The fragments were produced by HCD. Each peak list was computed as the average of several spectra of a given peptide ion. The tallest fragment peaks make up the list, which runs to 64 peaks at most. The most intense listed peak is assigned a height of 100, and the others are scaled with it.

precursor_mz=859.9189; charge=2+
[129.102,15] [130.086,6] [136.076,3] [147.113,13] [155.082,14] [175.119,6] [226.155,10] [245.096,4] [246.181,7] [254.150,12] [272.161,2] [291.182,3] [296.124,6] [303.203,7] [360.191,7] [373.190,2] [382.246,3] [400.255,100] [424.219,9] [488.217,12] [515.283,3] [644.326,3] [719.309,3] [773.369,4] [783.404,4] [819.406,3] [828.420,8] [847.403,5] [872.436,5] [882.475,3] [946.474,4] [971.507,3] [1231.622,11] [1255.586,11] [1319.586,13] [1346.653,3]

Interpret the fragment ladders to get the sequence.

Taking the precursor at m/z 859.9189 with its charge of 2+, we get a neutral mass of 1717.823 Da.

From the C-terminus, the y series, with water plus one proton (19.018) as its origin:
y1 147.113: +128.095 = K
y2 246.181: +99.068 = V
y3 303.203: +57.022 = G
y4 400.255: +97.052 = P
y5 515.283: +115.028 = D
y6 644.326: +129.043 = E
y7 773.369: +129.043 = E
y8 872.436: +99.067 = V
y9 971.507: +99.071 = V
y11 1231.622: +260.115 = possibly L/I + M(+15.99), or P + Y
y12 1346.653: +115.031 = D
From the last y ion to the whole peptide (MH+): 372.18 = perhaps W + W

Starting from a proton (1.007), the b series reads from the N-terminus:
b2 226.155: +225.148 = possibly K + P
b3 373.190: +147.035 = M(+15.99)
b4 488.217: +115.027 = D
b 847.403: +359.186 = an open gap
b 946.474: +99.071 = V
b 1319.586: +373.112 = an open gap

From these steps alone: <gap 225.148>M[Oxidation]D<gap 260.115>VVEEDPGVK.

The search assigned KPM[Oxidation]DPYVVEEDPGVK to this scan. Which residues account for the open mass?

Gap 225.148 -> KP (225.148)
Gap 260.115 -> PY (260.116)
Peptide mass: 1717.823 Da (calculated).

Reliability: 0.99
Assigned peaks:
| m/z | ion |
|---|---|
| 129.10 | y1-H2O |
| 130.09 | y1-NH3 |
| 136.08 | Imm-Y |
| 147.11 | y1 |
| 155.08 | int PG |
| 226.16 | b2 |
| 245.10 | int PM[Oxidation] |
| 246.18 | y2 |
| 254.15 | int PGV |
| 303.20 | y3 |
| 360.19 | int PYV |
| 373.19 | b3 |
| 382.25 | y4-H2O |
| 400.26 | y4 |
| 424.22 | b4-CH4SO |
| 488.22 | b4 |
| 515.28 | y5 |
| 644.33 | y6 |
| 719.31 | int PM[Oxidation]DPYV |
| 773.37 | y7 |
| 783.40 | b7-CH4SO |
| 819.41 | a7 |
| 847.40 | b7 |
| 872.44 | y8 |
| 882.48 | b8-CH4SO |
| 946.47 | b8 |
| 971.51 | y9 |
| 1231.62 | y11 |
| 1255.59 | b11-CH4SO |
| 1319.59 | b11 |
| 1346.65 | y12 |